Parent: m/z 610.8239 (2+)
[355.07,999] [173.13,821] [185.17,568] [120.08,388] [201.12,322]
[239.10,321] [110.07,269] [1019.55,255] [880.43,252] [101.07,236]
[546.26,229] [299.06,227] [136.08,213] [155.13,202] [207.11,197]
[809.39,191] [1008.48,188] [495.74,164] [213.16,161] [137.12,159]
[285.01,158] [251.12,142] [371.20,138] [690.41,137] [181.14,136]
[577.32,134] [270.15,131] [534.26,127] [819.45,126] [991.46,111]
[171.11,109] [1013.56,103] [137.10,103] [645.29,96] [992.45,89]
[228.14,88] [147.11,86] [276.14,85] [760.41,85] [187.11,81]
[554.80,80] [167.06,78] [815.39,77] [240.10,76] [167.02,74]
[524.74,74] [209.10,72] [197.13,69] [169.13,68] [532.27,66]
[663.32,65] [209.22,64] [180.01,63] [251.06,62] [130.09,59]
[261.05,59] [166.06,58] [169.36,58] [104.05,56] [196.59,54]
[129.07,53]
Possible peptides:
1) LVQAFQYTDK[Label:13C(6)15N(2)], 99%
Modifications: a heavy SILAC label on K10
Monoisotopic mass: 1219.6328 Da
Precursor mass error: +0.3 ppm
Bond coverage: 7 of 9
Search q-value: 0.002
Protein: Peroxiredoxin-4 (PRDX4, Q13162)
Location: 231-240
Taxon: Homo sapiens
Measured neutral mass: 1219.633 Da
Order not shown by the fragments: L1-V2, F5-Q6
Fragment ions: {"155.13": "y1", "270.15": "y2", "371.20": "y3", "534.26": "y4", "809.39": "y6", "880.43": "y7", "1008.48": "y8", "213.16": "b2", "137.12": "y1-H2O", "645.29": "y5-NH3", "991.46": "y8-NH3", "495.74": "y8-H2O^2+", "185.17": "a2", "101.07": "imm. Q", "120.08": "imm. F", "136.08": "imm. Y"}

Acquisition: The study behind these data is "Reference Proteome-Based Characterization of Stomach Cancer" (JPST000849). This sample is of Homo sapiens origin. The sample: strain: SNU-16; material: cells; health: stomach cancer; fraction: fraction 6. Digestion of the proteins employed trypsin. Which instrument and fragmentation? Q Exactive and HCD.